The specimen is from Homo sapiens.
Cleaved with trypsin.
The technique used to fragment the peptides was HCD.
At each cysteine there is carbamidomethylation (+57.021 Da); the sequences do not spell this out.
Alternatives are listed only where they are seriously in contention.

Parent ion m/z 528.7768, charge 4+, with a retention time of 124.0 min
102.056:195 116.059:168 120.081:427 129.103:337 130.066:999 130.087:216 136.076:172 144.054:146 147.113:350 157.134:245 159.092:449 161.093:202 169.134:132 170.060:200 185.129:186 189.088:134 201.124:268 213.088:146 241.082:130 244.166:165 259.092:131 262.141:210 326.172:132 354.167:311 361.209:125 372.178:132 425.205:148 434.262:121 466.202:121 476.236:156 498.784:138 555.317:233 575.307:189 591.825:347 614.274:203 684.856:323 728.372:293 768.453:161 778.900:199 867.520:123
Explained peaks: 147.113 -> y1 +K, 768.453 -> y7, 867.520 -> y8 +V, 434.262 -> y8^2+, 498.784 -> y9^2+ +E, 591.825 -> y10^2+ +W, 684.856 -> y12^2+ +GE, 728.372 -> y13^2+ +S, 778.900 -> y14^2+ +T, 259.092 -> b2 +EE, 372.178 -> b3 +I, 129.103 -> y1-18, 130.087 -> y1-17, 241.082 -> b2-18, 354.167 -> b3-18, 425.205 -> b4-18, 102.056 -> a1, 157.134 -> int IA-28, 161.093 -> int TS-28, 185.129 -> int IA, 189.088 -> int TS, 159.092 -> imm(W)
Proposed peptide: EEIALTSGEWEVLARHGSK (0.99)
PTMs: none
Formula: C92H146N26O31
Calculated mass: 2111.0647 Da
Mass error: +6.3 ppm
Matched intensity: 54%
Bonds covered: 10 of 18
Protein: Dipeptidyl peptidase 9 (DPP9, Q86TI2)
Residues: 485-503
Species: Homo sapiens
Precursor neutral mass: 2111.078 Da